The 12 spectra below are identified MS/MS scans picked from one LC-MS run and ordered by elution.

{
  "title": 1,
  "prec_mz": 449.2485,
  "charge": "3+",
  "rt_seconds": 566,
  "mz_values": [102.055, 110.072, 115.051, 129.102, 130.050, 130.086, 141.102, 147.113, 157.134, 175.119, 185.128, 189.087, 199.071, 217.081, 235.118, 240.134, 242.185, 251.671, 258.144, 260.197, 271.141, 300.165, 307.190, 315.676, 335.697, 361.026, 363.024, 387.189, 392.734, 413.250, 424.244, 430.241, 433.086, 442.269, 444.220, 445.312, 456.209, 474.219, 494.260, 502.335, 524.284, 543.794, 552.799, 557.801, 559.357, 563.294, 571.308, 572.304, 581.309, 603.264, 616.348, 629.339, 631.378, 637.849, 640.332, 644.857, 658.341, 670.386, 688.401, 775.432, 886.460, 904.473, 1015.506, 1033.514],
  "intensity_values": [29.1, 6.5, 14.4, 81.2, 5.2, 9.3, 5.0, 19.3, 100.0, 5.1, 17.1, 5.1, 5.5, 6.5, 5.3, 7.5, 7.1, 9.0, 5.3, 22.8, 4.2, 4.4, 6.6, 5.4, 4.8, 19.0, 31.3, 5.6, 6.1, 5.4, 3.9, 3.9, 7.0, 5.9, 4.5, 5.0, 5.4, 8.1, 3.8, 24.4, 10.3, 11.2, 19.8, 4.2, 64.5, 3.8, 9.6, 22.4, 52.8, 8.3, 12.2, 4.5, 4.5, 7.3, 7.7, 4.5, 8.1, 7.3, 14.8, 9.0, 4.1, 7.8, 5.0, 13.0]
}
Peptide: AIKEESEGK(gg)LK (prob. 0.99)
Peak labels:
a(2): 157.134
y(1)-H2O: 129.102
y(4): 559.357
y(9) 2+: 581.309
imm E: 102.055
y(3): 502.335
y(2): 260.197
y(9)-H2O 2+: 572.304
y(1): 147.113
b(2): 185.128
y(5): 688.401
y(8): 1033.514
b(5): 571.308
y(1)-NH3: 130.086
y(3) 2+: 251.671
y(6): 775.432
b(6): 658.341
internal-KEES: 474.219
y(7): 904.473
b(6)-H2O: 640.332
internal-KE-H2O: 240.134
y(10) 2+: 637.849
y(5)-H2O: 670.386
y(2)-H2O: 242.185
internal-ES: 217.081
b(4): 442.269
internal-KEE: 387.189
internal-ES-H2O: 199.071
internal-GK(gg)L: 413.250
internal-KE: 258.144
internal-ES-CO: 189.087
y(8)-H2O: 1015.506
y(5)-H2O 2+: 335.697
y(10)-NH3 2+: 629.339
internal-GK(gg): 300.165
y(7)-H2O: 886.460

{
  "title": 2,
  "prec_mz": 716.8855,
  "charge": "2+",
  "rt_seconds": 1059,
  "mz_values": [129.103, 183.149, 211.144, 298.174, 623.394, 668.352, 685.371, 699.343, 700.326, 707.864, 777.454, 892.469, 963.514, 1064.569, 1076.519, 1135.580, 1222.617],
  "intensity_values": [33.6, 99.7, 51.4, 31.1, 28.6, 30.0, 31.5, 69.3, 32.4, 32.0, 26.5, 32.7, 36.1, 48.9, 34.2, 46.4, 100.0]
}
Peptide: PLSATADTSK(gg)TVK (prob. 0.90) or PLSATADTSKTVK(gg) (prob. 0.05)
The peaks do not settle the modification site.
Peak labels (top candidate):
y(11): 1222.617
a(2): 183.149
b(2): 211.144
y(9): 1064.569
y(10): 1135.580
y(8): 963.514
y(1)-H2O: 129.103
y(7): 892.469
b(3): 298.174
y(12) 2+: 668.352
y(6): 777.454

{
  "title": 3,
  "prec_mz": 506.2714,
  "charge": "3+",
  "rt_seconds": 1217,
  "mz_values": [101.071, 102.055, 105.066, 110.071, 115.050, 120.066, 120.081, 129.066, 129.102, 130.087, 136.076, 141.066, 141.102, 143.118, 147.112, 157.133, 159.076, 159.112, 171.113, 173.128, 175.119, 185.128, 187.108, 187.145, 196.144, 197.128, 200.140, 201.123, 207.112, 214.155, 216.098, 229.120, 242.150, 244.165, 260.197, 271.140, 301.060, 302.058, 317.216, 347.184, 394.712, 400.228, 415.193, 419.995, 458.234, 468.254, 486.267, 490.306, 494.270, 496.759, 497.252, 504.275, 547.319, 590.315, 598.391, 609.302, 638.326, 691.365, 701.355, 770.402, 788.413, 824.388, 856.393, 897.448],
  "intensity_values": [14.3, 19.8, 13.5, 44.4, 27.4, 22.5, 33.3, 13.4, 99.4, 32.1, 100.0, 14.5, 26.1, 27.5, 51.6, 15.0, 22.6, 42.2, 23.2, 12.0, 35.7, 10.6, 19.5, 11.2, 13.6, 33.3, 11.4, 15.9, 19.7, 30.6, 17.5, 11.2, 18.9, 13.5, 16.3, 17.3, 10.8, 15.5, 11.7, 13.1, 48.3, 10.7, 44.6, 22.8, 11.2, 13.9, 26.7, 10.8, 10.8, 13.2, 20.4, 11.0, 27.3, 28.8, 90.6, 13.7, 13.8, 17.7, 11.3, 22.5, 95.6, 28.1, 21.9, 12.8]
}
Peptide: QIASSK(gg)PTGSEGLK (prob. 0.99)
Peak labels:
y(1)-H2O: 129.102
y(8): 788.413
y(1): 147.112
y(8) 2+: 394.712
y(3) 2+: 159.112
y(1)-NH3: 130.087
a(2): 214.155
y(6): 590.315
y(8)-H2O: 770.402
imm E: 102.055
b(2): 242.150
y(7): 691.365
y(2): 260.197
a(1): 101.071
y(12) 2+: 638.326
y(3): 317.216

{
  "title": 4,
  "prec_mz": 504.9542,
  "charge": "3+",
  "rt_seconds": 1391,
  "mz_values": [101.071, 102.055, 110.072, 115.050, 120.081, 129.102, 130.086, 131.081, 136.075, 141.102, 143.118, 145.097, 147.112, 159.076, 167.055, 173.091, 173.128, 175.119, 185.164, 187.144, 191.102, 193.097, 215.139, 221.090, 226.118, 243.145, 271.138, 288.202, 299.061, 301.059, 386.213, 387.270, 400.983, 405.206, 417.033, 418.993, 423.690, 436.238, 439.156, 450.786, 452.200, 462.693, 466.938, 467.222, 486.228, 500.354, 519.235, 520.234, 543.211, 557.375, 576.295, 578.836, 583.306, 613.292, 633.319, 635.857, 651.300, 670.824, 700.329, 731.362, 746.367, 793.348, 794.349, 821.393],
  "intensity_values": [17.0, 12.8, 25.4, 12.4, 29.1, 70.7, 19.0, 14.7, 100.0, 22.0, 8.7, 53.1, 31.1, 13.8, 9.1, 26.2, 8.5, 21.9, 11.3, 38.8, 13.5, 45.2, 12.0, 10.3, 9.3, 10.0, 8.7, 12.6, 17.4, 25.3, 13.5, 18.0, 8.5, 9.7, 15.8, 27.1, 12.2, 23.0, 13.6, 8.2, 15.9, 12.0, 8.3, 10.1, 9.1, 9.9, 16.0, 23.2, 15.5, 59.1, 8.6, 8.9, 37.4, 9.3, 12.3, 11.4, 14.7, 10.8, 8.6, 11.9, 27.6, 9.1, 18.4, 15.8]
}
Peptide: KNPDSATK(gg)GIVLR (prob. 0.90)
Peak labels:
y(5): 557.375
y(1): 175.119
y(3): 387.270
y(2): 288.202
y(11) 2+: 635.857
b(2): 243.145
y(4): 500.354
b(2)-NH3: 226.118
b(6): 613.292
y(7) 2+: 450.786

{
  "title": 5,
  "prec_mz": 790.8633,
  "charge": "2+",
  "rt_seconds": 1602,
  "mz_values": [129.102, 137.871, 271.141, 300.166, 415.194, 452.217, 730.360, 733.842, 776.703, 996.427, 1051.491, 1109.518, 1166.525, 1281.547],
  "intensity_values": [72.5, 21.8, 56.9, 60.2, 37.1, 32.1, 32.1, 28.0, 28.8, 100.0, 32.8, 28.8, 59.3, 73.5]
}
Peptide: GK(gg)DGLSDDQVSSMK (prob. 0.90)
Peak labels:
y(9): 996.427
y(12): 1281.547
y(1)-H2O: 129.102
b(2): 300.166
y(11): 1166.525
b(3): 415.194
y(4): 452.217
y(10): 1109.518

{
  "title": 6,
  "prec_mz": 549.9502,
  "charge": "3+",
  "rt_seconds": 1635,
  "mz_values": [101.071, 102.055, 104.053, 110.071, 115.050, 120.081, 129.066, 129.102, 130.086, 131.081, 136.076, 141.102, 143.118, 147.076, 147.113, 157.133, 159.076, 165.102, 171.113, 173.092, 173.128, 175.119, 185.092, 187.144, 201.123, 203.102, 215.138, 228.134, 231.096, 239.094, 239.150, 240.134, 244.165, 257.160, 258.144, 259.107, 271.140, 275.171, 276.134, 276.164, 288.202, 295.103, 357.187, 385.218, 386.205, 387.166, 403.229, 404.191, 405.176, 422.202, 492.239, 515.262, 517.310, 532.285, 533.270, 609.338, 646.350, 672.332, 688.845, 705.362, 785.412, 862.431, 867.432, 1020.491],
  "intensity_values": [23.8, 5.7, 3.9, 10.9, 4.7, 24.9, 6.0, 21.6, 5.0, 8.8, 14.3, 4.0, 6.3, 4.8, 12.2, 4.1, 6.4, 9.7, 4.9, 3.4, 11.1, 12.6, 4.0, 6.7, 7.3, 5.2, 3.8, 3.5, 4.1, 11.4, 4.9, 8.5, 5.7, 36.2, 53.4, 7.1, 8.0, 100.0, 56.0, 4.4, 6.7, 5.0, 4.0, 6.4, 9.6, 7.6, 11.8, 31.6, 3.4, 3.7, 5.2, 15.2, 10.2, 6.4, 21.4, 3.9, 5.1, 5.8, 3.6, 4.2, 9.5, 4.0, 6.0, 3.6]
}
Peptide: SAINK(gg)TGTDEGALTR (prob. 0.90)
Peak labels:
y(1): 175.119
y(5): 517.310
b(4): 386.205
a(2): 131.081
b(2): 159.076
imm E: 102.055
a(3): 244.165
y(6): 646.350
y(2): 276.164
y(8): 862.431
y(10): 1020.491
y(12) 2+: 688.845

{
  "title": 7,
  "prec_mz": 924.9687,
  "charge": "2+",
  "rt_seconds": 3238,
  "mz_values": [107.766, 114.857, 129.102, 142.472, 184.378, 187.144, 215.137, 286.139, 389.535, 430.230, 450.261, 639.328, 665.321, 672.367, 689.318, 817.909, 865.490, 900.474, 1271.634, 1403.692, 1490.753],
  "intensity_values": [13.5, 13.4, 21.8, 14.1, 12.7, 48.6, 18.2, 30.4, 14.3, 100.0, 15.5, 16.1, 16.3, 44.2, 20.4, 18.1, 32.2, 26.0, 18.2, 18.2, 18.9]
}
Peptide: TLSGSNFEIEVK(gg)PADK (prob. 0.90)
Peak labels:
y(4): 430.230
a(2): 187.144
y(5): 672.367
y(7): 900.474
y(1)-H2O: 129.102
b(7)-H2O: 689.318
y(12): 1490.753
b(2): 215.137
y(11): 1403.692
y(14) 2+: 817.909

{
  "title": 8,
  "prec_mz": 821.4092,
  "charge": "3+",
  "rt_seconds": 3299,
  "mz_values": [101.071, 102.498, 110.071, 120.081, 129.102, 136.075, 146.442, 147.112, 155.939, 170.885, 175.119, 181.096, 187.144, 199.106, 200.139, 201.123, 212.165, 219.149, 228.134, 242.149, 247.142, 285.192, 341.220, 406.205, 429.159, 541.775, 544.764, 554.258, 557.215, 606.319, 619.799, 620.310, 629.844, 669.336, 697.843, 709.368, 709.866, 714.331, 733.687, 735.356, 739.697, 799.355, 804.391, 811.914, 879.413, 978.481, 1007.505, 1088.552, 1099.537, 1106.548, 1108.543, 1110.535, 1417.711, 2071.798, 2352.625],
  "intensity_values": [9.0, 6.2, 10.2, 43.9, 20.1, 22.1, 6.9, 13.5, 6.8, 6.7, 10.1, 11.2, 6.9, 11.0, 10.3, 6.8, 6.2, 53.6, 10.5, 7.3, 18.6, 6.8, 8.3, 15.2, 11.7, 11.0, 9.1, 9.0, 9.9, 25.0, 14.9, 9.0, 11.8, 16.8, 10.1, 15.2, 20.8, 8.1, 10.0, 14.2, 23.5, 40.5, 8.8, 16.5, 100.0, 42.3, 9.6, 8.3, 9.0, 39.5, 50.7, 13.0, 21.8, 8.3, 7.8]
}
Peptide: FVPSEDQK(gg)PTIQVGSETVSGSR (prob. 0.90)
Peak labels:
y(9): 879.413
a(2): 219.149
y(20) 2+: 1108.543
imm F: 120.081
y(10): 978.481
internal-PSEDQK(gg): 799.355
y(11): 1106.548
y(6): 606.319
y(14): 1417.711
y(14) 2+ iso1: 709.866
b(2): 247.142
b(14)-H2O 2+: 811.914
y(14) 2+: 709.368
y(4): 406.205
y(7): 735.356
internal-PSED: 429.159
internal-PT-H2O: 181.096
internal-PT: 199.106
internal-QV: 228.134
internal-QV-CO: 200.139
y(1): 175.119
internal-PSEDQ: 557.215
y(18)-H2O 2+: 1007.505
y(11)-H2O 2+: 544.764
imm Q: 101.071
y(20)-H2O 2+: 1099.537
y(8)-H2O: 804.391
y(11)-H2O: 1088.552
internal-IQV: 341.220
internal-IQ: 242.149
internal-TV: 201.123

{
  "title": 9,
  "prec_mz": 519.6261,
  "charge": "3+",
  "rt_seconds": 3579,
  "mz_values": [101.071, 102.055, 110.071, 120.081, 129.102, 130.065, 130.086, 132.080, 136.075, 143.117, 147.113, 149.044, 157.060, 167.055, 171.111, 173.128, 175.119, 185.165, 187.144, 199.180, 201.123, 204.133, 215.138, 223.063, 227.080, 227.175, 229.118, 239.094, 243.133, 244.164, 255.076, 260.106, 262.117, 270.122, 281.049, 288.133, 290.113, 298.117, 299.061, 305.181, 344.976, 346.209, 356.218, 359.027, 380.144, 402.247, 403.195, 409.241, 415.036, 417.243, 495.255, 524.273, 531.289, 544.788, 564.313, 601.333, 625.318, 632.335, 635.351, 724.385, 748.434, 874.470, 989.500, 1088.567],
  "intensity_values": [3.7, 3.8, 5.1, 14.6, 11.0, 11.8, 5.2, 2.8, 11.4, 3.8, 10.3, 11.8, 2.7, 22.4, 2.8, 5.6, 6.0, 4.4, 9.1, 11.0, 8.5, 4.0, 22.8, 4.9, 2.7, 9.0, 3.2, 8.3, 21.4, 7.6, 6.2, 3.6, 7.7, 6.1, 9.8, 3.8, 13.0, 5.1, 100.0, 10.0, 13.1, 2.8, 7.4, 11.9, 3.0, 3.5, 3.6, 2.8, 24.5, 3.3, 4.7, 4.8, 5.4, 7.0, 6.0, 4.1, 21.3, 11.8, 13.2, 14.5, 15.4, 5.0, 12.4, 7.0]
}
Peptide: IELLVDK(gg)TENLR (prob. 0.99)
Peak labels:
a(2): 215.138
b(2): 243.133
y(7): 989.500
y(5): 632.335
b(3): 356.218
y(8) 2+: 544.788
y(8): 1088.567
y(1): 175.119
y(4): 531.289
y(6): 874.470
y(7) 2+: 495.255
y(9) 2+: 601.333
imm E: 102.055
y(3): 402.247

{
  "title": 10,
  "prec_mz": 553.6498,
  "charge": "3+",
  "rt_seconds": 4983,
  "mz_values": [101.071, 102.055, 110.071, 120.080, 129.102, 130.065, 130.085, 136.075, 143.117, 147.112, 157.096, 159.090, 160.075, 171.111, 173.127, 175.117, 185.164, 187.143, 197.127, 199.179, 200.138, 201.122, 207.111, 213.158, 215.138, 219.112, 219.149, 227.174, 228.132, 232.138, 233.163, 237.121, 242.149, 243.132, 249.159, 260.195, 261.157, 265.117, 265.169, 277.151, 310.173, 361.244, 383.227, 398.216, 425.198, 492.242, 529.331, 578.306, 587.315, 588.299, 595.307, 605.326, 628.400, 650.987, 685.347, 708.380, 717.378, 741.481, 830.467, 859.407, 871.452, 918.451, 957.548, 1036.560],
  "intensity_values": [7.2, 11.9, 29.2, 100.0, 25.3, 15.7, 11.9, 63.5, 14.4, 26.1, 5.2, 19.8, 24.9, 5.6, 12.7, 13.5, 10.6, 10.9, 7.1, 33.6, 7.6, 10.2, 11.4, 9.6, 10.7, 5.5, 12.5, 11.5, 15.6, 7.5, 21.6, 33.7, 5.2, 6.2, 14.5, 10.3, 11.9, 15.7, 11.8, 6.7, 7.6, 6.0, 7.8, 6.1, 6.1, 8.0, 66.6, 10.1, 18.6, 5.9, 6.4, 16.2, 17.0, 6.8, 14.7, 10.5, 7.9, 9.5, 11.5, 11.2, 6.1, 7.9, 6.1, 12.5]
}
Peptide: TYLNLPSEIVPATLK (prob. 0.99)
Peak labels:
y(5): 529.331
imm Y: 136.075
a(2): 237.121
y(1): 147.112
y(1)-H2O: 129.102
b(5)-H2O: 587.315
y(6): 628.400
b(5): 605.326
b(2): 265.117
b(6)-NH3: 685.347
imm E: 102.055
y(1)-NH3: 130.085
y(5) 2+: 265.169
y(2): 260.195
y(7): 741.481
b(4): 492.242
b(8): 918.451
internal-PATL: 383.227
y(9): 957.548
y(3): 361.244
b(5)-NH3: 588.299

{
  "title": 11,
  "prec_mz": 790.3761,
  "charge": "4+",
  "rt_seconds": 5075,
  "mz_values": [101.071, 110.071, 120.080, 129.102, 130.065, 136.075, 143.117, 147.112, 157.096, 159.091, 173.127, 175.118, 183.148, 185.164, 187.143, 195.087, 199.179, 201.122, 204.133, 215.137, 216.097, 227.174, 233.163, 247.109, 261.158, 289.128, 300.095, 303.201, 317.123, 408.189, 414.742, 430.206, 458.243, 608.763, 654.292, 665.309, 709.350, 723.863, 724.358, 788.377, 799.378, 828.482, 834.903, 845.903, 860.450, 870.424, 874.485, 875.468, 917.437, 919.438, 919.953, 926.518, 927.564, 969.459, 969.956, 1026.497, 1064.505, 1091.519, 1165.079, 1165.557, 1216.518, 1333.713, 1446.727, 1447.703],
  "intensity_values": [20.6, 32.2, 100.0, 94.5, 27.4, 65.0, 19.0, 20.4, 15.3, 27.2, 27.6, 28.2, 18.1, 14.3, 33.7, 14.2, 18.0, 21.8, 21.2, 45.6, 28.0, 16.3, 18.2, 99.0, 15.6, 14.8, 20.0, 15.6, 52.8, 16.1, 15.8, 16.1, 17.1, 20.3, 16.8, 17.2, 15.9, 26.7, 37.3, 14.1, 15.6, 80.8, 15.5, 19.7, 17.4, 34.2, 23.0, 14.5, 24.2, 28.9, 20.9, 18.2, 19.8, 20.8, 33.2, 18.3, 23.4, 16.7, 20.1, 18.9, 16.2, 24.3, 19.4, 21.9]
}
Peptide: GVDDVSQEFDDLVAASK(gg)ESQSIEHPWR (prob. 0.90)
Peak labels:
imm F: 120.080
a(2): 129.102
y(5): 724.358
y(14) 2+: 870.424
imm H: 110.071
y(1): 175.118
imm W: 159.091
y(15) 2+: 919.953
imm Q: 101.071
y(19) 2+: 1165.079
y(3): 458.243
y(18) 2+: 1091.519
y(12) 2+: 799.378
y(13) 2+: 834.903
b(2): 157.096

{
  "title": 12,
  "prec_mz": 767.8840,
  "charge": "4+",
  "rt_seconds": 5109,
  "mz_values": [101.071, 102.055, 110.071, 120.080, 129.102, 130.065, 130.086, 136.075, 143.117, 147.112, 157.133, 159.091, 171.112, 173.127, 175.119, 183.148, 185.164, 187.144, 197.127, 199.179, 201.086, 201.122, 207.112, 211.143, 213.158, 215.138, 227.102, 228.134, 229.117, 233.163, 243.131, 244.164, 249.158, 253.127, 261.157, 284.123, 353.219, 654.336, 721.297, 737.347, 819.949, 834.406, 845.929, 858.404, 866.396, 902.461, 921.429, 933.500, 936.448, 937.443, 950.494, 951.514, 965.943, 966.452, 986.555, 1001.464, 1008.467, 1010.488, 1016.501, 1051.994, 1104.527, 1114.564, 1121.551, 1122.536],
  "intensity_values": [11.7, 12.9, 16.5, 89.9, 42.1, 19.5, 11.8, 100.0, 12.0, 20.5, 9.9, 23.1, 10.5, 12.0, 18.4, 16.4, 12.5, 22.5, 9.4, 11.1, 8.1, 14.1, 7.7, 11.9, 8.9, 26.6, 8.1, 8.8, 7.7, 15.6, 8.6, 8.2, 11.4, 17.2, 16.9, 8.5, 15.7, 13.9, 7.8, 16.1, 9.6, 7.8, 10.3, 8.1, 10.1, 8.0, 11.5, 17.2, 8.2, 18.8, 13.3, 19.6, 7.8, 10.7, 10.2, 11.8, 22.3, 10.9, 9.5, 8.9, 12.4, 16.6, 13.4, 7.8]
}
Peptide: KLELPADPSYLYDVDDIIAAEGSM(ox)K(gg)GK (prob. 0.85)
Peak labels:
imm Y: 136.075
y(1)-H2O: 129.102
y(9): 1008.467
y(1): 147.112
b(9): 951.514
y(8): 937.443
b(9)-H2O: 933.500
b(10): 1114.564
y(6): 737.347
b(3)-H2O: 353.219
y(10): 1121.551
imm E: 102.055
y(10)-NH3: 1104.527
y(1)-NH3: 130.086
y(16) 2+: 921.429
b(17)-NH3 2+ iso1: 966.452
y(7): 866.396
internal-PAD: 284.123
b(17)-NH3 2+: 965.943

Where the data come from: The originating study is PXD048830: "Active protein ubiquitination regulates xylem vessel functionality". The material is from Arabidopsis thaliana. Sample details: material: seedling; treatment: dexamethasone (DEX); dose: 10 uM; time: 6 h; medium: Murashige and Skoog medium; extract: ubiquitin remnant (K-ε-GG) peptide immunoprecipitation. For digestion, trypsin was used. Fragment spectra were generated by HCD and measured on Q Exactive Plus.